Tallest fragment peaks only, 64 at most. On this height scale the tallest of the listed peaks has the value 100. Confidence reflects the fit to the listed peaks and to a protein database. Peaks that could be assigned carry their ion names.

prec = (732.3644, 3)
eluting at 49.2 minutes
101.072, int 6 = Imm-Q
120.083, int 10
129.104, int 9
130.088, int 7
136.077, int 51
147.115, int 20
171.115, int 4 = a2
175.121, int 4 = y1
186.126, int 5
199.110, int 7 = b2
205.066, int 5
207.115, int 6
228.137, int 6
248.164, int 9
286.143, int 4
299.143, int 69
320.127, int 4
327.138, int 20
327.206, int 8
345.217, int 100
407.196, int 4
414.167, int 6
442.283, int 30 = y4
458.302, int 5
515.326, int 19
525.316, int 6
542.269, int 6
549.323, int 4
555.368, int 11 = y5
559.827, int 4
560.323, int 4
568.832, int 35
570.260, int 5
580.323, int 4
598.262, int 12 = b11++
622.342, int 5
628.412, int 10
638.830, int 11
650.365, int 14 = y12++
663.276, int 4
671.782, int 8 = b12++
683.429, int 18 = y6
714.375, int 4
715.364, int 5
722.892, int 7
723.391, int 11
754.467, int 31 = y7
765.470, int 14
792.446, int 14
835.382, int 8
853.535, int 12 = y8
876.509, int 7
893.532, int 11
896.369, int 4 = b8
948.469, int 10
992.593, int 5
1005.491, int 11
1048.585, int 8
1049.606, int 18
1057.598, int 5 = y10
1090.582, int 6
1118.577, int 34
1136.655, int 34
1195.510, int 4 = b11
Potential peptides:
1. TPEMHADNLEGM(+15.99)VAQIPGIR, probability 0.99
Formula: C92H151N27O31S2 | Calculated mass: 2194.0511 Da | Precursor error: +9.2 ppm | Bond coverage: 10 of 19 | From protein: Alpha-ketoacid dehydrogenase subunit beta (KII88_07215, A0AB35G0L2) | Location: 125-144 | Precursor neutral mass: 2194.071 Da | Residues the ladder does not order: T1-P2, E3-N8, L9-E10, P17-I19

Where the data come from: Experimental condition: material: bacterial cells; medium: meat simulation medium; time: exponential growth phase. Digestion protease: trypsin. Acquired on Q Exactive HF-X with HCD.